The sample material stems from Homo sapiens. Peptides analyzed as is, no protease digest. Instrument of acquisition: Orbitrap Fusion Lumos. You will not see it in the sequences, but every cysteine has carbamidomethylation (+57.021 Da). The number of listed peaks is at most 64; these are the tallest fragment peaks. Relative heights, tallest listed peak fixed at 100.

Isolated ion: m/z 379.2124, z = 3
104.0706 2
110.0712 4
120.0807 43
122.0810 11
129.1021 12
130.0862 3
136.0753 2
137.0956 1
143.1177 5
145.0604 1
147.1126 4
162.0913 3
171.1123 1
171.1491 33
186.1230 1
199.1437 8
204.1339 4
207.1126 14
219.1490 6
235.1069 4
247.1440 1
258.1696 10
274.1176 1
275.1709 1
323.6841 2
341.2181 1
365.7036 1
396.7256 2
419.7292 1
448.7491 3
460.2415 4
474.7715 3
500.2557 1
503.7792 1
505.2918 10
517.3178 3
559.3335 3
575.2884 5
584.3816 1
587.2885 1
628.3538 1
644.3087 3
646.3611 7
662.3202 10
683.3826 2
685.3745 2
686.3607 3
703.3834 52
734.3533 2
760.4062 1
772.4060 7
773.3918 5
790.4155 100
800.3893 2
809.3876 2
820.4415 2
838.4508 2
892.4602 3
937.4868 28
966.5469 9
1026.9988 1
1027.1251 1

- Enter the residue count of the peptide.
  Length: 12 residues.

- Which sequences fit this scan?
  VVFSGSGRAAGK
Chance of being right: 99%

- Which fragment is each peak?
  790.4155,b8
703.3834,y8
120.0807,imm F
171.1491,a2
937.4868,y10
207.1126,internal-FS-CO
129.1021,y1-H2O
199.1437,b2
646.3611,y7
772.4060,b8-H2O
219.1490,internal-VF-CO
773.3918,b8-NH3
147.1126,y1
235.1069,internal-FS
204.1339,y2
460.2415,y10-H2O(2+)
559.3335,y6
130.0862,y1-NH3
686.3607,y8-NH3
323.6841,y7(2+)
685.3745,y8-H2O
275.1709,y3
145.0604,internal-SG
247.1440,internal-VF
186.1230,y2-H2O
628.3538,y7-H2O

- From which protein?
  Ribonuclease P protein subunit p25-like protein (RPP25L, Q8N5L8), residues 55 to 66.